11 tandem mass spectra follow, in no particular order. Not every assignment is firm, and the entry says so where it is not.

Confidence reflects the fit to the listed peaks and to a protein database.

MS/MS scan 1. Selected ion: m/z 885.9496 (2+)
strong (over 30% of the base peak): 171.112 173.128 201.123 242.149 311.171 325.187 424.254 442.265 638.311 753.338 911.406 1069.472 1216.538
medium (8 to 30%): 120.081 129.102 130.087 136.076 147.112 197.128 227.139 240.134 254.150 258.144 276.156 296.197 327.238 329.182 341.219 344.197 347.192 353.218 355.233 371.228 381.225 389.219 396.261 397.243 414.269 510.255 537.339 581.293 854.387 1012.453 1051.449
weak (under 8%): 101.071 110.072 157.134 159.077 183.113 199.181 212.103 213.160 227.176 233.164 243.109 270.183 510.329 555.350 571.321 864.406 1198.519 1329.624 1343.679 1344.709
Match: TVLGAIFGTGTN[+0.9840]GAYAEK
P(correct): 99%
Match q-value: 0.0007
Residues whose order the peaks leave open: T1-V2, L3-G4
Peak labels:
120.081 → immonium F
129.102 → y_1-H2O+
130.087 → y_1-NH3+
136.076 → immonium Y
147.112 → y_1+
159.077 → internal GT
171.112 → internal LG
173.128 → a_2+
183.113 → b_2-H2O+
201.123 → b_2+
213.160 → internal VL
242.149 → internal LGA
258.144 → y_2-H2O+
270.183 → internal VLG
276.156 → y_2+
296.197 → b_3-H2O+
329.182 → y_3-H2O+
341.219 → internal VLGA
347.192 → y_3+
353.218 → b_4-H2O+
355.233 → internal LGAI
371.228 → b_4+
389.219 → internal GAIF
414.269 → a_5+
424.254 → b_5-H2O+
442.265 → b_5+
510.255 → y_4+
537.339 → b_6-H2O+
555.350 → b_6+
581.293 → y_5+
638.311 → y_6+
753.338 → y_7+
854.387 → y_8+
911.406 → y_9+
1012.453 → y_10+
1069.472 → y_11+
1198.519 → y_12-H2O+
1216.538 → y_12+
1329.624 → y_13+

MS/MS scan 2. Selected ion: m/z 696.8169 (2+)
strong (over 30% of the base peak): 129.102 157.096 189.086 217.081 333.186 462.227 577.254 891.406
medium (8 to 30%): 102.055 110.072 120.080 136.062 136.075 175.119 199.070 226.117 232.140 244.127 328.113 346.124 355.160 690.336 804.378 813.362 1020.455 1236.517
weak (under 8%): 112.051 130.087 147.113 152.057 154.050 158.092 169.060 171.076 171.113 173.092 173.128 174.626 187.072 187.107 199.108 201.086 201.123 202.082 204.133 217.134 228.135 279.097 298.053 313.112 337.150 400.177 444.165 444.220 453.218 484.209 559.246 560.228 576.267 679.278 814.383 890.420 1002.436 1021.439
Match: GVSEESNLN[+0.9840]ETGR
P(correct): 99%
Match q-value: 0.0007
Residues whose order the peaks leave open: G1-V2
Peak labels:
102.055 → immonium E
129.102 → a_2+
157.096 → b_2+
158.092 → y_1-NH3+
175.119 → y_1+
187.107 → internal VS
189.086 → internal SE-CO
199.070 → internal SE-H2O
202.082 → internal SN
217.081 → internal SE
226.117 → b_3-H2O+
228.135 → internal NL
232.140 → y_2+
244.127 → b_3+
328.113 → internal SEE-H2O
333.186 → y_3+
346.124 → internal SEE
355.160 → b_4-H2O+
444.220 → y_4-H2O+
462.227 → y_4+
559.246 → y_5-H2O+
560.228 → y_5-NH3+
577.254 → y_5+
690.336 → y_6+
804.378 → y_7+
891.406 → y_8+
1002.436 → y_9-H2O+
1020.455 → y_9+
1236.517 → y_11+

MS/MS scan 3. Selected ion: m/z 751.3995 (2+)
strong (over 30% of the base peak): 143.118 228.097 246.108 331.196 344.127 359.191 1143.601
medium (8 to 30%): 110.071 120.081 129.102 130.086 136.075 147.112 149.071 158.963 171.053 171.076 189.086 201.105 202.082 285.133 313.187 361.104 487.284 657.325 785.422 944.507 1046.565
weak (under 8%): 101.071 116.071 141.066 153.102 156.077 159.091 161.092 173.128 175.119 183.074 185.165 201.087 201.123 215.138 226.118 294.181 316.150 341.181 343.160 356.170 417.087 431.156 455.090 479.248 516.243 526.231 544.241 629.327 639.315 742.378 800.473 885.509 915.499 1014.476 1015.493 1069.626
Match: ATGIPM[+15.9949]DSLLKPN[+0.9840]K
P(correct): 20%
Not ruled out: ATGIP[+15.9949]MDSLLKPN[+0.9840]K, probability 5%
Same sequence; the site is what is uncertain.
Peak labels for the leading candidate:
129.102 → y_1-H2O+
130.086 → y_1-NH3+
147.112 → y_1+
316.150 → internal DSL
341.181 → y_3-H2O+
359.191 → y_3+
487.284 → y_4+
742.378 → precursor-H2O++
800.473 → y_7+
915.499 → y_8+
1015.493 → b_10+
1143.601 → b_11+

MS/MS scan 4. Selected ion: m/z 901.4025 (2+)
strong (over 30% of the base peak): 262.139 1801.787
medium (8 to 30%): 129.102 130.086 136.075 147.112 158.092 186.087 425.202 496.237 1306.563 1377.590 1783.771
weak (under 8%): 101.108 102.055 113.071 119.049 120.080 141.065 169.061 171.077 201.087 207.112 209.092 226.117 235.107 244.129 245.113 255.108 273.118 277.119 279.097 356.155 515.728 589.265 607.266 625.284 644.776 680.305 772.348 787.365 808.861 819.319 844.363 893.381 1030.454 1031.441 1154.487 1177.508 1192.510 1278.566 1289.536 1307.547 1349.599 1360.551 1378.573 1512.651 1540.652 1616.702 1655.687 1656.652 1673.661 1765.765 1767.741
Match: not identified

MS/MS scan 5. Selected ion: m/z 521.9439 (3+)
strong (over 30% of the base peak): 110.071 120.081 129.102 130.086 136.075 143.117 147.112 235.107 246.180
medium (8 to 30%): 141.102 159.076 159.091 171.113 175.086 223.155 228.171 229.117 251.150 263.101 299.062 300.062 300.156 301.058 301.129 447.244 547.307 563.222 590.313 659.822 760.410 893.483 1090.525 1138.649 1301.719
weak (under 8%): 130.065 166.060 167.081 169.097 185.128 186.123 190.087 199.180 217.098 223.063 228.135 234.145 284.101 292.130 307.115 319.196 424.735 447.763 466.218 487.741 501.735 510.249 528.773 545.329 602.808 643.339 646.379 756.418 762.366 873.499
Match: DFYHLSK[+57.0215]AALDVK
P(correct): 70%
Peak labels:
110.071 → immonium H
120.081 → immonium F
129.102 → y_1-H2O+
130.086 → y_1-NH3+
136.075 → immonium Y
147.112 → y_1+
185.128 → internal AL
223.155 → internal HL-CO
228.171 → y_2-H2O+
229.117 → internal LD
235.107 → a_2+
246.180 → y_2+
251.150 → internal HL
263.101 → b_2+
300.156 → internal ALD
301.129 → internal YH
466.218 → b_7-NH3++
501.735 → b_8-NH3++
510.249 → b_8++
545.329 → y_5+
563.222 → b_4+
659.822 → b_11++
1090.525 → b_9+
1138.649 → y_10+
1301.719 → y_11+

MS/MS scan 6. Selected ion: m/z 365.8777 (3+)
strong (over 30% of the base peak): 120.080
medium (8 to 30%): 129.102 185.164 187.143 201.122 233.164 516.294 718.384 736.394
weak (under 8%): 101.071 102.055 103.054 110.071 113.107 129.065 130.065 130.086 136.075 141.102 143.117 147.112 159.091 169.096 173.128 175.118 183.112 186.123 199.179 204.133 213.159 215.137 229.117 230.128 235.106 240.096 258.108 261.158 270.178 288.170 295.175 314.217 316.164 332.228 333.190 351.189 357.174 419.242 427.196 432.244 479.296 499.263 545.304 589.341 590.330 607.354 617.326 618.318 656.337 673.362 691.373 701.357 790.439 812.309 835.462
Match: FIVEQFK[+57.0215]K
P(correct): 75%
Peak labels:
101.071 → immonium Q
102.055 → immonium E
120.080 → immonium F
129.102 → y_1-H2O+
130.086 → y_1-NH3+
147.112 → y_1+
185.164 → internal IV-CO
201.122 → internal VE-CO
213.159 → internal IV
229.117 → internal VE
233.164 → a_2+
240.096 → internal EQ-H2O
258.108 → internal EQ
261.158 → b_2+
314.217 → y_2-H2O+
332.228 → y_2+
333.190 → internal FK[+57.0215]
357.174 → internal VEQ
479.296 → y_3+
589.341 → y_4-H2O+
590.330 → y_4-NH3+
607.354 → y_4+
617.326 → b_5+
718.384 → y_5-H2O+
736.394 → y_5+
835.462 → y_6+

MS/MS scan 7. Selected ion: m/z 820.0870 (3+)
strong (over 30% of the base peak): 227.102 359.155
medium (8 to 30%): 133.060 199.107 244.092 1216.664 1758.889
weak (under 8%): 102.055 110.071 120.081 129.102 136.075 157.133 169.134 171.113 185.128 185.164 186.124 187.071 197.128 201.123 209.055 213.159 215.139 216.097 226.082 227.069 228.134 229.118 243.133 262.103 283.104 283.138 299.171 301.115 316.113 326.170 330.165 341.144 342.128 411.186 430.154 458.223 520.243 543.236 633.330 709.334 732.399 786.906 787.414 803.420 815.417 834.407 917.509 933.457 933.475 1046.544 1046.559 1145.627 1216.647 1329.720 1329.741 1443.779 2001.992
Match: unknown

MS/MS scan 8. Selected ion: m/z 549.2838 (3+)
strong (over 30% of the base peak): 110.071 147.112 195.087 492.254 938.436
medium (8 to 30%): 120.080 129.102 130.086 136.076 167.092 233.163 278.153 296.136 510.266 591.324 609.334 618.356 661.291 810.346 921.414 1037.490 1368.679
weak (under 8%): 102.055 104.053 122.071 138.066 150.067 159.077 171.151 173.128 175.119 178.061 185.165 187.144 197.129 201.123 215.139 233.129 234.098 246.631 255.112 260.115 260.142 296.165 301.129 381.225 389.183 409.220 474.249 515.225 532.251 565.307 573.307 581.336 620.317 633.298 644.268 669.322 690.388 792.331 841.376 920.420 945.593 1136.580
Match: unassigned

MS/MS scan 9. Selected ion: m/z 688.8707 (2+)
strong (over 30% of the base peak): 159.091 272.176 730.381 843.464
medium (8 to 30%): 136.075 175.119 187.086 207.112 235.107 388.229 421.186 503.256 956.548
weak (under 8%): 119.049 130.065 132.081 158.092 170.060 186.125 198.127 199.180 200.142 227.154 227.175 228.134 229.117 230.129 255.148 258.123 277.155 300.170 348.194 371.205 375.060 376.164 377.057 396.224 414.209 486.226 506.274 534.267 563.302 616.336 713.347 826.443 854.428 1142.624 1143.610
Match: not identified

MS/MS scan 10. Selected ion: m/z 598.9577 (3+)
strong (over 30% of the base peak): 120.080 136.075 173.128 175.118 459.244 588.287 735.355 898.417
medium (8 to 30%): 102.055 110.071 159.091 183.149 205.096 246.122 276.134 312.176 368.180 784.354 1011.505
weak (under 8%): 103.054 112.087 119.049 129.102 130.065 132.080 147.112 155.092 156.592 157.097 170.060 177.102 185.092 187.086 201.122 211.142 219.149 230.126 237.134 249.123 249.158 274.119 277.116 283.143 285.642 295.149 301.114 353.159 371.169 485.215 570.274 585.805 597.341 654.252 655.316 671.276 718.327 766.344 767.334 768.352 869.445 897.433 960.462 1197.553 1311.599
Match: LPAW[+15.9949]NGELYFEFHR
P(correct): 70%
Peak labels:
102.055 → immonium E
110.071 → immonium H
112.087 → immonium R-NH3
120.080 → immonium F
136.075 → immonium Y
156.592 → y_2++
159.091 → immonium W
175.118 → y_1+
183.149 → a_2+
211.142 → b_2+
230.126 → y_3++
246.122 → internal AW[+15.9949]-CO
249.123 → internal FE-CO
274.119 → internal AW[+15.9949]
277.116 → internal FE
285.642 → y_4-H2O++
295.149 → y_2-NH3+
301.114 → internal NGE
312.176 → y_2+
368.180 → y_5++
371.169 → internal PAW[+15.9949]
459.244 → y_3+
485.215 → internal PAW[+15.9949]N
570.274 → y_4-H2O+
588.287 → y_4+
655.316 → b_6+
671.276 → internal PAW[+15.9949]NGE
718.327 → y_5-NH3+
735.355 → y_5+
766.344 → b_7-H2O+
767.334 → b_7-NH3+
784.354 → b_7+
869.445 → a_8+
897.433 → b_8+
898.417 → y_6+
1011.505 → y_7+
1197.553 → y_9+
1311.599 → y_10+

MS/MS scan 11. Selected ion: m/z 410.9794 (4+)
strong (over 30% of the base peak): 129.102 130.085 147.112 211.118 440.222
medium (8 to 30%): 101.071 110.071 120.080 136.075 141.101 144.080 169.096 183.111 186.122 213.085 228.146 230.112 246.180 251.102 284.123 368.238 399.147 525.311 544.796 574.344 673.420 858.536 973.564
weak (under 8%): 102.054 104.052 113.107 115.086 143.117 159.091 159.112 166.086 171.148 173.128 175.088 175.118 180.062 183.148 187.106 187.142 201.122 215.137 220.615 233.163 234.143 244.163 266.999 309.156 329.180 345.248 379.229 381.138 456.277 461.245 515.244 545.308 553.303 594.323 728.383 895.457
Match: ARPDIDDK[+57.0215]VTQVVK
P(correct): 90%
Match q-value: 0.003
Residues whose order the peaks leave open: A1-R2, P3-D4, V9-Q11
Peak labels:
101.071 → immonium Q
129.102 → y_1-H2O+
130.085 → y_1-NH3+
147.112 → y_1+
173.128 → y_3++
183.111 → internal VT-H2O
201.122 → internal VT
211.118 → b_2-NH3+
213.085 → internal PD
220.615 → b_4++
228.146 → b_2+
230.112 → internal TQ
246.180 → y_2+
329.180 → internal VTQ
345.248 → y_3+
440.222 → b_4+
456.277 → y_4-NH3+
515.244 → internal DDK[+57.0215]V
525.311 → a_5+
544.796 → y_9++
553.303 → b_5+
673.420 → y_6+
858.536 → y_7+
973.564 → y_8+

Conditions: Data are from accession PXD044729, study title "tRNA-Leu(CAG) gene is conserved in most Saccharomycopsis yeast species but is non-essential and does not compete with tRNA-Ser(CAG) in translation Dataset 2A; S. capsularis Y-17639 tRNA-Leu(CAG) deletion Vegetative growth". In terms of species, the sample is from Saccharomycopsis capsularis. Proteins were subjected to digestion with trypsin. Instrument of acquisition: Q Exactive. Fragment m/z values are singly charged equivalents where a charge could be assigned, and as recorded otherwise.